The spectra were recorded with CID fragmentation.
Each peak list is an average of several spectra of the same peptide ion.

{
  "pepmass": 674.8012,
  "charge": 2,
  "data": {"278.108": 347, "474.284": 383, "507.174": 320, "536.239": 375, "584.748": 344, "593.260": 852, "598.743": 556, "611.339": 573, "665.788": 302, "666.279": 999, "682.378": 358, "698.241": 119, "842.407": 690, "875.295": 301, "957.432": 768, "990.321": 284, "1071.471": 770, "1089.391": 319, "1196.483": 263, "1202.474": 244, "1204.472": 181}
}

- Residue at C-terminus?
  Lysine, i.e. K.

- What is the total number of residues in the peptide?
  Residue count: 11.

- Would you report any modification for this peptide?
  Yes. Reportable: carbamidomethylation on C5.

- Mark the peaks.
  474.284: y4 | 611.339: y5 | 682.378: y6 | 842.407: y7 | 957.432: y8 | 1071.471: y9 | 536.239: y9²⁺ | 593.260: y10²⁺ | 278.108: b2 | 507.174: b4 | 875.295: b7 | 990.321: b8 | 1089.391: b9 | 1202.474: b10 | 584.748: y10-NH3²⁺ | 665.788: p-H2O²⁺ | 666.279: p-NH3²⁺

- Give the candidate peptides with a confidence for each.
    YNNDC[+57.0215]AHDVIK (99%)

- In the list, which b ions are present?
  b2, b4, b7, b8, b9 and b10.

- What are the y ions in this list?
  y4, y5, y6, y7, y8, y9 and y10.

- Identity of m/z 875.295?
  The peak at m/z 875.295 is the ion b7, which here means the first 7 residues (YNNDCAH), charge 1+.